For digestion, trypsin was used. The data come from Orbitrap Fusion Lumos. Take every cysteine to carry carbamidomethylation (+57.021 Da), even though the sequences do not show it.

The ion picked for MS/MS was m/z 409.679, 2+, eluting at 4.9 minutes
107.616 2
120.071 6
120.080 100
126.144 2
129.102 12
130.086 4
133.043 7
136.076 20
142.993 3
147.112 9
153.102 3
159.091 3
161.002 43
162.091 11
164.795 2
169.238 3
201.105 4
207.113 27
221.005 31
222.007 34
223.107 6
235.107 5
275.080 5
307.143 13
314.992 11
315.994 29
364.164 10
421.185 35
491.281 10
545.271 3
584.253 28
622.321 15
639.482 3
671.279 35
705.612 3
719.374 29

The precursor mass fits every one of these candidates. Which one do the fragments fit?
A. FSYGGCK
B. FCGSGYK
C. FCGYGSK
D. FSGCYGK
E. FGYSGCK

FSYGGCK, choice A.

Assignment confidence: 0.99
Fragment ions:
120.080  Imm-F
129.102  y1-H2O
130.086  y1-NH3
133.043  Imm-C(cam)
136.076  Imm-Y
147.112  y1
207.113  a2
235.107  b2
275.080  int. GGC
307.143  y2
364.164  y3
421.185  y4
584.253  y5
671.279  y6